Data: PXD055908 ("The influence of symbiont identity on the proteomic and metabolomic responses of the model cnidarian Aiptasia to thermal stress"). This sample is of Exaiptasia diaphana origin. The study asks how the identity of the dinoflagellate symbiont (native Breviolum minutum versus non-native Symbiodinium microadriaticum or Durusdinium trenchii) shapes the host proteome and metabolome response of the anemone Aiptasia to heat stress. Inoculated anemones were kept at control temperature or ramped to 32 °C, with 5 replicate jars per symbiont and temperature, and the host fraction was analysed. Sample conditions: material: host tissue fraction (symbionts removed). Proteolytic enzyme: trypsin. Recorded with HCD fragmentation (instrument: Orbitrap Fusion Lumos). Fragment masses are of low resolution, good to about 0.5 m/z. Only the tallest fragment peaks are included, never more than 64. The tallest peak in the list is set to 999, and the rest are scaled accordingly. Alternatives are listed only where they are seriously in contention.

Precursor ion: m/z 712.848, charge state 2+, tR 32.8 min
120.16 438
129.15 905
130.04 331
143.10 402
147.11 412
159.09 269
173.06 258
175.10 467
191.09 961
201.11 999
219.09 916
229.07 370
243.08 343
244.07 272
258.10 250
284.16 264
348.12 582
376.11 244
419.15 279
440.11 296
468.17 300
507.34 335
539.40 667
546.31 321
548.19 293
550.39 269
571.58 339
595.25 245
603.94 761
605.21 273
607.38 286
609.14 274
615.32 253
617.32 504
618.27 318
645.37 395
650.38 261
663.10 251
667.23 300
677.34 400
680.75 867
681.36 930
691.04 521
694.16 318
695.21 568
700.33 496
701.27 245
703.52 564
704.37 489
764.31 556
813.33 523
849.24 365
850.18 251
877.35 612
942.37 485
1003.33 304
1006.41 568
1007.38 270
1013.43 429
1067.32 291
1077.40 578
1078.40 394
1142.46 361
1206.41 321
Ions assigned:
175.10,y1
546.31,y4
617.32,y5
764.31,y6
877.35,y7
1006.41,y8
1077.40,y9
539.40,y9^2
1206.41,y10
603.94,y10^2
677.34,y11^2
219.09,b2
348.12,b3
419.15,b4
548.19,b5
191.09,a2
703.52,p-H2O^2
120.16,F immonium
1007.38,y8 13C
1078.40,y9 13C
Proposed sequence: AFEAELM(+15.99)ANKER - 99%
Modifications: oxidation on M7; Elemental formula: C60H97N17O21S; Explained intensity: 38%; Bonds covered: 9 of 11; Measured neutral mass: 1423.681 Da; Residues whose order the peaks leave open: N9-E11